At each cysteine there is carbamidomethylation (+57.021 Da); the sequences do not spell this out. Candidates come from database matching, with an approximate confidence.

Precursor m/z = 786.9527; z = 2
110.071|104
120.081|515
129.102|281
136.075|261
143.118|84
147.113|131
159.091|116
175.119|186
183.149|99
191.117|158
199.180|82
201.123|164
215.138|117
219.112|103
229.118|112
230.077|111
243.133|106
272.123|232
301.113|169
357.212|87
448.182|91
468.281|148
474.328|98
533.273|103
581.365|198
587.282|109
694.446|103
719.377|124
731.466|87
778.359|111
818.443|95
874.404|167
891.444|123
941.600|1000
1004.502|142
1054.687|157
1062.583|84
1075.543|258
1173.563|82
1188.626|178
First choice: AFNDALPLTGVILTK
Certainty: 99%
Alternative assignments: none close
Modifications: none
Calculated mass: 1571.8923 Da
Error: -0.9 ppm
Bond coverage: 7 of 14
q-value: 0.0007
Stretches of unproven order: A1-F2, N3-D4, P7-L8, T9-V11, I12-T14
Fragment ions:
147.11,y(1)
474.33,y(4)
731.47,y(7)
941.60,y(9)
1054.69,y(10)
219.11,b(2)
448.18,b(4)
129.10,y(1)-H2O
191.12,a(2)
301.11,NDA internal
468.28,PLTGV internal
581.37,PLTGVI internal
120.08,imm(F)

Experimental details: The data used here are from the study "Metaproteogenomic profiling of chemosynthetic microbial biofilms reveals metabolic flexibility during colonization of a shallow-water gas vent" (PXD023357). Conditions of this sample: organism: microbial mat metagenome (Epsilon- and Gammaproteobacteria); material: filamentous microbial biofilm; setting: shallow-water marine gas vent, about 3 m depth; extract: total protein, Laemmli buffer and urea, in-gel trypsin digest; method: label-free nanoLC-MS/MS, C18, Q Exactive HF, data-dependent acquisition. Protease used: trypsin.